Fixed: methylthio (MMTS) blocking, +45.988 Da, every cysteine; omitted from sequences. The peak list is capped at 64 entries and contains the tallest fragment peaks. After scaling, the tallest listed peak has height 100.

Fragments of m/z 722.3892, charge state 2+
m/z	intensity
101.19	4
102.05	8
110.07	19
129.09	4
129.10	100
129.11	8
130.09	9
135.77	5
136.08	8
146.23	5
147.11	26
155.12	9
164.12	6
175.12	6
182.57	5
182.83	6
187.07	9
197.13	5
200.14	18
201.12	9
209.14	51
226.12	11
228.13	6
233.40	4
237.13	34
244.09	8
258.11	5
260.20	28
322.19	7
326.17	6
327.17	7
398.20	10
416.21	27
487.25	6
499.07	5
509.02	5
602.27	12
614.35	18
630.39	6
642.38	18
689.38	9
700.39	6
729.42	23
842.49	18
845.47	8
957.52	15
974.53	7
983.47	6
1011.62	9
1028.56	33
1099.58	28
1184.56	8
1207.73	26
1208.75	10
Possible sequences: {"TDKAADISGPLDLK": "very strong"}
Molecular formula: C62H106N16O23
Calculated mass: 1442.7617 Da
Precursor mass error: +1.5 ppm
Explained intensity: 52%
Source protein: NADH dehydrogenase [ubiquinone] iron-sulfur protein 4, mitochondrial (LOC103507028, A0A3Q0INC3)
Residues: 30-43
Measured neutral mass: 1442.764 Da
Termini: one end was not made by the enzyme
Stretches of unproven order: T1-D2, G9-D12
Ions assigned:
- 129.10: y1-H2O
- 130.09: y1-NH3
- 147.11: y1
- 260.20: y2
- 326.17: internal-PLD
- 327.17: b3-H2O
- 398.20: b4-H2O
- 416.21: b4
- 487.25: b5
- 602.27: b6
- 614.35: y12++
- 642.38: y6
- 729.42: y7
- 842.49: y8
- 957.52: y9
- 1028.56: y10
- 1099.58: y11
- 1184.56: b12

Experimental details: The origin of the sample is Diaphorina citri. Proteolysis: trypsin. Instrument for these spectra: Q Exactive.